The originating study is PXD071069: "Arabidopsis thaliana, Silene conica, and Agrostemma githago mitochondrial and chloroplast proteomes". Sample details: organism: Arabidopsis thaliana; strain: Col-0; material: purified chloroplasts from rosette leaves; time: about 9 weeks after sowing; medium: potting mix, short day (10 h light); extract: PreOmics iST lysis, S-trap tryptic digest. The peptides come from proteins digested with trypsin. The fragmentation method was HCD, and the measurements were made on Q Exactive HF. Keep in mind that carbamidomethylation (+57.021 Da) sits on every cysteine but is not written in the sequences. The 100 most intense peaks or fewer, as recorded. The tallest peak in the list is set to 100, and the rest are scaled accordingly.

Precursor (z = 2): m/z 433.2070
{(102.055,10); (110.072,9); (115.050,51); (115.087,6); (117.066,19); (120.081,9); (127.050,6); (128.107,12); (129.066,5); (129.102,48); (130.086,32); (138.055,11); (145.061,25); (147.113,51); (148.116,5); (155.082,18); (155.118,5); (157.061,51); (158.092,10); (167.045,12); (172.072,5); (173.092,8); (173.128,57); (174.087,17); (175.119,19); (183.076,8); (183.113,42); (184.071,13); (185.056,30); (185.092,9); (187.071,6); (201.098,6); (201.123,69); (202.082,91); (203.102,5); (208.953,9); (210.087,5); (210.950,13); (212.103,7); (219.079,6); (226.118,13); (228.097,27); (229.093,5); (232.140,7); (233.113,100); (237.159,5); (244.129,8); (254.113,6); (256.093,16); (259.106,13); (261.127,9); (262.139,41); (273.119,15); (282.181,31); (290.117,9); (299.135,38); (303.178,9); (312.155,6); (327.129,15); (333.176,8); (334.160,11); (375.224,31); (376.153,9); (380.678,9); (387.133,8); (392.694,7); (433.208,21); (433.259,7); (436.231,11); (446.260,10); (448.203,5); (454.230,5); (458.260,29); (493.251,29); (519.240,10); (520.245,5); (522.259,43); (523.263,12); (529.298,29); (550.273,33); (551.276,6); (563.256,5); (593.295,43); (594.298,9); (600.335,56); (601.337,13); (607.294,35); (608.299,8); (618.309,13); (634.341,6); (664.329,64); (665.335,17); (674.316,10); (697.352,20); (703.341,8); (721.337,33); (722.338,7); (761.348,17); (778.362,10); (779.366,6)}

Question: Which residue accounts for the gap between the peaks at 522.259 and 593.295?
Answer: Subtraction gives 71.036, which matches the residue mass of alanine (A) (71.037).

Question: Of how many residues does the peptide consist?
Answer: Residue count: 8.

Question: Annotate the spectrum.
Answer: 147.113 y1, 262.139 y2, 375.224 y3, 522.259 y4, 593.295 y5, 664.329 y6, 202.082 b2, 273.119 b3, 129.102 y1-H2O, 130.086 y1-NH3, 244.129 y2-H2O, 458.260 y4-CH4SO, 529.298 y5-CH4SO, 600.335 y6-CH4SO, 761.348 y7-NH3, 184.071 b2-H2O, 185.056 b2-NH3, 256.093 b3-NH3, 327.129 b4-NH3, 174.087 a2, 433.208 prec²⁺, 290.117 internal AAM[Oxidation], 376.153 internal M[Oxidation]LD, 148.116 y1+i, 523.263 y4+i, 594.298 y5+i, 601.337 y6-CH4SO+i, 665.335 y6+i

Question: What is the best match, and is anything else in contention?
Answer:
1. SNAAM[Oxidation]LDK, probability 0.99

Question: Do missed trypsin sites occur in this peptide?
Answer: No missed cleavages.

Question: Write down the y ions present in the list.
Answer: y1, y2, y3, y4, y5 and y6.

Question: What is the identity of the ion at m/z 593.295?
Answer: The signal at m/z 593.295 is annotated y5: the last 5 residues (AMLDK), charge 1+.

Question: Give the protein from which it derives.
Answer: Ribosome-recycling factor, chloroplastic (RRF, Q9M1X0, Arabidopsis thaliana), residues 122 to 129 (not unique: other genes encoding it, 2).